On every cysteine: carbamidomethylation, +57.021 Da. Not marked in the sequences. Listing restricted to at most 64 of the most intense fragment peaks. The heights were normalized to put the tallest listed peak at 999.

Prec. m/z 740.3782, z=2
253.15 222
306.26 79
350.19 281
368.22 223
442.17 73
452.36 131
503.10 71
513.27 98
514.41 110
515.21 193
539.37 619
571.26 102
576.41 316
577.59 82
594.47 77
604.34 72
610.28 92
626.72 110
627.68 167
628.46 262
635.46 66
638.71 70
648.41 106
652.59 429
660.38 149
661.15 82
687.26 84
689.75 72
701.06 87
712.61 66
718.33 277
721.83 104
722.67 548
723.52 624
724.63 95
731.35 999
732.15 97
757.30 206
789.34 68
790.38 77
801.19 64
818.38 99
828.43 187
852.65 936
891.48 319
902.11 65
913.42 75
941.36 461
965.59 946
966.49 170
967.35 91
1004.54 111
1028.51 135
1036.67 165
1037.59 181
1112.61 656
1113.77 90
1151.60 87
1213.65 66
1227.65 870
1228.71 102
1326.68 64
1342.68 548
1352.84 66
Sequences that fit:
1) HDDFLEAISSALR[+6.0201] [firm, 99%]
Mods: a heavy SILAC label on R13
Elemental formula: C58[13C]6H100N18O22
Monoisotopic mass: 1478.7461 Da
Explained intensity: 68%
Protein match: HEAT repeat-containing protein 3 (Heatr3, Q8BQM4)
Organism: Mus musculus
Interpreted peaks: b2 = 253.15 | b3-H2O = 350.19 | b3 = 368.22 | y4 = 452.36 | b4 = 515.21 | y5 = 539.37 | b5-H2O = 610.28 | b5 = 628.46 | y6-NH3 = 635.46 | y6 = 652.59 | y7 = 723.52 | y7 iso1 = 724.63 | precursor-H2O^2 = 731.35 | b6 = 757.30 | b7 = 828.43 | y8 = 852.65 | a8 = 913.42 | b8 = 941.36 | y9 = 965.59 | y9 iso1 = 966.49 | b9 = 1028.51 | y10 = 1112.61 | y10 iso1 = 1113.77 | y11 = 1227.65 | y11 iso1 = 1228.71 | y12 = 1342.68

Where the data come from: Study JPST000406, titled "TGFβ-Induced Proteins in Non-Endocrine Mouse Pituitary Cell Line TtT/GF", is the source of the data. Sampled organism(s): Mus musculus. Experimental condition: strain: TtT/GF; material: cultured cells; silac mix: vehicle (light) and TGFβ (heavy); fraction: fraction 3. Cleavage enzyme: trypsin. Acquired on LTQ Orbitrap. Low-resolution MS/MS; allow 0.5 m/z on fragment masses.